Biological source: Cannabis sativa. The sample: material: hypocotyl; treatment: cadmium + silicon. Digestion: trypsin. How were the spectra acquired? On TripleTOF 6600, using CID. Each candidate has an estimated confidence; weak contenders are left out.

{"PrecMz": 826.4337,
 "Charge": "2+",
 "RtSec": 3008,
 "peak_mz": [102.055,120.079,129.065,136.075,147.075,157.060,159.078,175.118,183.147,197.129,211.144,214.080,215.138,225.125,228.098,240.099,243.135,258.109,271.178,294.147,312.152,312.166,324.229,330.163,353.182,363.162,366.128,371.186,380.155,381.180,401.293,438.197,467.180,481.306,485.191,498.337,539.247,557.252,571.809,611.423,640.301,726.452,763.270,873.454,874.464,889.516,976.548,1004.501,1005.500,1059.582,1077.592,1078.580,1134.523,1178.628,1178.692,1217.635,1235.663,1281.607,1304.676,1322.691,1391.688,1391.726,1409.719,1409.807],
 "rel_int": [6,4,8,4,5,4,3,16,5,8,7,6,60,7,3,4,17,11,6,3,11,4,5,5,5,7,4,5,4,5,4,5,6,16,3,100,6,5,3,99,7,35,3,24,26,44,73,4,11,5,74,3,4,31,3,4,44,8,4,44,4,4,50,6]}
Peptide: ELSSGTTSYDIPLLR, very strong
Monoisotopic mass: 1650.8465 Da
Precursor error: +3.9 ppm
Bonds covered: 12 of 14
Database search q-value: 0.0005
Observed mass: 1650.853 Da
Residues whose order the peaks leave open: E1-L2
Assigned peaks: {"y_1 +R": 175.118, "y_3 +LL": 401.293, "y_4 +P": 498.337, "y_5 +I": 611.423, "y_6 +D": 726.452, "y_7 +Y": 889.516, "y_8 +S": 976.548, "y_9 +T": 1077.592, "y_10 +T": 1178.628, "y_11 +G": 1235.663, "y_12 +S": 1322.691, "y_13 +S": 1409.719, "b_2 +EL": 243.135, "b_3 +S": 330.163, "y_2-NH3": 271.178, "y_4-NH3": 481.306, "y_9-H2O": 1059.582, "y_11-H2O": 1217.635, "y_12-H2O": 1304.676, "y_13-H2O": 1391.726, "b_2-H2O": 225.125, "b_3-H2O": 312.152, "b_6-H2O": 557.252, "a_1": 102.055, "a_2": 215.138, "int. IP-CO": 183.147, "int. IP": 211.144, "int. IPL": 324.229, "int. SYD": 366.128, "int. TSYD": 467.180, "imm(Y)": 136.075}